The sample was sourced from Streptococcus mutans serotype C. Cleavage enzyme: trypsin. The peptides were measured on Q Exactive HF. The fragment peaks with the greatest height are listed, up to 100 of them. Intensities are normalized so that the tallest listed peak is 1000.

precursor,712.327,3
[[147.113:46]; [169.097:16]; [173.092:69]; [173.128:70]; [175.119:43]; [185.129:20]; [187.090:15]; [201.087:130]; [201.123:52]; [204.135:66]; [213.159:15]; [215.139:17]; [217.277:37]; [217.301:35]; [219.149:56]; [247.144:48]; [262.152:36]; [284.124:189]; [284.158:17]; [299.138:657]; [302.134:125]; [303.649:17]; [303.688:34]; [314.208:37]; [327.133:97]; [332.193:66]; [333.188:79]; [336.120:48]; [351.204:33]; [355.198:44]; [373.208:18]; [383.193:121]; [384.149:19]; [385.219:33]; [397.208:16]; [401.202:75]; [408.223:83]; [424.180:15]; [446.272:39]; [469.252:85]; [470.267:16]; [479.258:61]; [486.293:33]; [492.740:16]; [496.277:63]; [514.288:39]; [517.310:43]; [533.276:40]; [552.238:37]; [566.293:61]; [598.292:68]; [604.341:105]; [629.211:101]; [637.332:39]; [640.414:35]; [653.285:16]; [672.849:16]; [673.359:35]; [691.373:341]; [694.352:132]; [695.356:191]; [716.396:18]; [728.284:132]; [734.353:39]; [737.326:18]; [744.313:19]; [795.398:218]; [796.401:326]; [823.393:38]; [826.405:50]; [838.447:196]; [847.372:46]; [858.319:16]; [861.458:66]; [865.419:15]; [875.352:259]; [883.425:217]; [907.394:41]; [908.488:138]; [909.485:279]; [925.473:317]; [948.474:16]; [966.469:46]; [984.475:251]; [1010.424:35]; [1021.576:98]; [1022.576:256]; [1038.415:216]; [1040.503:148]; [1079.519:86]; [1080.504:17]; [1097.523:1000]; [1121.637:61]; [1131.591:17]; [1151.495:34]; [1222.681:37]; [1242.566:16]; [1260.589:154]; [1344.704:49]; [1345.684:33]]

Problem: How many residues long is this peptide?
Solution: The peptide is 18 residues long.

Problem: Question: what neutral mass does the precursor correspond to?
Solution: 2133.959 Da, where the mass equals 3 times (m/z − 1.00728).

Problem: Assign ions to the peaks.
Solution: 147.11 -> y1, 332.19 -> y3, 469.25 -> y4, 598.29 -> y5, 826.41 -> y7, 883.43 -> y8, 984.48 -> y9, 492.74 -> y9 2+, 629.21 -> b5, 728.28 -> b6, 875.35 -> b7, 1038.42 -> b8, 1151.50 -> b9, 865.42 -> y8-H2O, 966.47 -> y9-H2O, 858.32 -> b7-NH3, 1010.42 -> a8

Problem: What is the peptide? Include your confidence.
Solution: MMNHDVFYLTGLDEHGQK
Match confidence: secure, 99%
Probably mixed in: YYGDSFSSALASR, 2+, precursor 712.33. Ions: 175.12 -> y1, 262.15 -> y2, 327.13 -> b2, 333.19 -> y3, 446.27 -> y4, 517.31 -> y5, 604.34 -> y6, 691.37 -> y7, 925.47 -> y9, 1040.50 -> y10, 1097.52 -> y11, 1260.59 -> y12